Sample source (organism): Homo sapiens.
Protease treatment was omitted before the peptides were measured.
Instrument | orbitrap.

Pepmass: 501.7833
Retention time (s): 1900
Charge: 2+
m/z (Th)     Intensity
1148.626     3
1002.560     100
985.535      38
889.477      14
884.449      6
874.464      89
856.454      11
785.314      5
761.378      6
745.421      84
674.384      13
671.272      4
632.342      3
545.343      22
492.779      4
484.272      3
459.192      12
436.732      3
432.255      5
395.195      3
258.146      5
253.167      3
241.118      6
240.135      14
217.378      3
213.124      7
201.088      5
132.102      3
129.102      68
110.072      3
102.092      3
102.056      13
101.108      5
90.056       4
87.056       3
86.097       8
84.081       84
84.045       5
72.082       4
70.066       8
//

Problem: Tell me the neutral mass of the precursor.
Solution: From (m/z − 1.00728) × 2 we get 1001.552 Da.

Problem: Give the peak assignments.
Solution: y1 (132.102) | y4 (432.255) | y5 (545.343) | y6 (674.384) | y7 (745.421) | y8 (874.464) | b2 (258.146) | y8-H2O (856.454) | b2-H2O (240.135) | b2-NH3 (241.118) | a1 (101.108) | parent-H2O 2+ (492.779) | parent (1002.560) | immonium E-H2O (84.045) | immonium K-NH3 (84.081) | immonium L/I (86.097) | immonium E (102.056)

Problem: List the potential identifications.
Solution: KEAELRSGI
Certainty: very high
Competing matches: none in contention

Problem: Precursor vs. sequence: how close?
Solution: Error in ppm: +1.5 (calculated m/z 501.7826).

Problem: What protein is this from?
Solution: Long-chain-fatty-acid--CoA ligase 1 (ACSL1, P33121), residues 397 to 405.

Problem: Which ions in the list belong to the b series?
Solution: b2.

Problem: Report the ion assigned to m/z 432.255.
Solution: m/z 432.255 corresponds to y4, i.e. the last 4 residues (RSGI), charge 1+.